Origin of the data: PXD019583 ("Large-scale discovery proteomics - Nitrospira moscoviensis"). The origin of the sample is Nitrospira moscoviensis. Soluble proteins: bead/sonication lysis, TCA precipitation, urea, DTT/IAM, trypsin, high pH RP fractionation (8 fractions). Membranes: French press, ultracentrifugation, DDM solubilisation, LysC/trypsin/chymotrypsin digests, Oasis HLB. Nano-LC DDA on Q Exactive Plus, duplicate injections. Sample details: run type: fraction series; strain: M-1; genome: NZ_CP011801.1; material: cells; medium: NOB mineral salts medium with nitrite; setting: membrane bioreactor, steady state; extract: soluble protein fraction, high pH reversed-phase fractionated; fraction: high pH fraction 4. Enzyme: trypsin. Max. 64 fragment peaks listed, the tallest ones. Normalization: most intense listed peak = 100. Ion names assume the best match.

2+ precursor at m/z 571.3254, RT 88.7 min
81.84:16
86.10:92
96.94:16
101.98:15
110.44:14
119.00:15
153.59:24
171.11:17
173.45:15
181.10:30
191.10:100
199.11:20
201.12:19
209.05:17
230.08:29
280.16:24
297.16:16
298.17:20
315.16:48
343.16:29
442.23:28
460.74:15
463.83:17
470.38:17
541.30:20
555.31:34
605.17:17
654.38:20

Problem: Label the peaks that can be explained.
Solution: 191.10 -> y2; 230.08 -> b3; 343.16 -> b4; 442.23 -> b5; 555.31 -> b6; 654.38 -> b7; 315.16 -> a4; 171.11 -> internal GI; 181.10 -> internal PT-H2O; 199.11 -> internal PT; 201.12 -> internal TV; 280.16 -> internal VPT-H2O; 298.17 -> internal VPT; 86.10 -> imm L/I

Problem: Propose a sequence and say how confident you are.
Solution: N[Deamidated]GGIVIVPTVTA
Estimated confidence: high, 95%

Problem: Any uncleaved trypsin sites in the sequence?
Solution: Missed cleavages: none.

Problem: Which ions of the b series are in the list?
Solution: b3, b4, b5, b6 and b7.

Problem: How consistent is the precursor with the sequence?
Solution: The expected m/z is 571.3268, making the error -2.4 ppm.

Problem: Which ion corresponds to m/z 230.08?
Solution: That peak, m/z 230.08, is b3: the first 3 residues (NGG), charge 1+.